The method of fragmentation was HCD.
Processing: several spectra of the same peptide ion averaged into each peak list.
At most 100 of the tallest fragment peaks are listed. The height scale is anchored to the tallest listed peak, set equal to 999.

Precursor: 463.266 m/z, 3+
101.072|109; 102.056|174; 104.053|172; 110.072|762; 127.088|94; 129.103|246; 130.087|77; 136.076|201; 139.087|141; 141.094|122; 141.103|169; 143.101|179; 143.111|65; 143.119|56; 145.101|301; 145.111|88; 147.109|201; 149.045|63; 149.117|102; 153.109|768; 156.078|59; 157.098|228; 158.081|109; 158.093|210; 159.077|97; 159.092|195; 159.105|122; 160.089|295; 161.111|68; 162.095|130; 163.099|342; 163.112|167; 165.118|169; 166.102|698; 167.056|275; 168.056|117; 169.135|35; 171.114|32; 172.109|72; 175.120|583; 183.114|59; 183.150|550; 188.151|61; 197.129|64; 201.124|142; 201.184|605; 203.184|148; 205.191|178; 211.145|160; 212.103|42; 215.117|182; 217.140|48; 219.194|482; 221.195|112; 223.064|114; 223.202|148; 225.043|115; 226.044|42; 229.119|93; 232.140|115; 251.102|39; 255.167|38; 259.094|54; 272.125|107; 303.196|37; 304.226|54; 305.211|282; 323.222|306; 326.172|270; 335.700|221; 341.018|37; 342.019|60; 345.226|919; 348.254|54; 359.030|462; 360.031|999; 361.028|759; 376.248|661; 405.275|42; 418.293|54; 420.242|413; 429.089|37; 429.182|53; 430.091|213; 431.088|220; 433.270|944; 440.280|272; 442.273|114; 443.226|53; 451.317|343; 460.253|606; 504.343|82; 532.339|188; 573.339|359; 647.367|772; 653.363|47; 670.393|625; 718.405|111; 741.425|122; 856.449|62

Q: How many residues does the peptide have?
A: Number of residues: 11.

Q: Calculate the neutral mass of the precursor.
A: Evaluating 3 × (m/z − 1.00728) gives 1386.776 Da.

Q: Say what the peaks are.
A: {"y1": 175.120, "y2": 232.140, "y3": 345.226, "y4": 460.253, "y5": 573.339, "y6": 670.393, "y6^2": 335.700, "y7": 741.425, "y8": 856.449, "b1": 376.248, "b2": 433.270, "b3": 532.339, "b4": 647.367, "b5": 718.405, "y1-NH3": 158.093, "y2-NH3": 215.117, "y4-NH3": 443.226, "y6-NH3": 653.363, "a1": 348.254, "a2": 405.275, "a3": 504.343, "internal GVD": 272.125, "internal PID": 326.172, "cleaved tag": 305.211}

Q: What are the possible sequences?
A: [iTRAQ8plex]-AGVDAPIDIGR, probability 99%

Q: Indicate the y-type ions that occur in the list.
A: y1, y2, y3, y4, y5, y6, y7 and y8.

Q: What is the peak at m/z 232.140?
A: m/z 232.140 = y2; the last 2 residues (GR), charge 1+.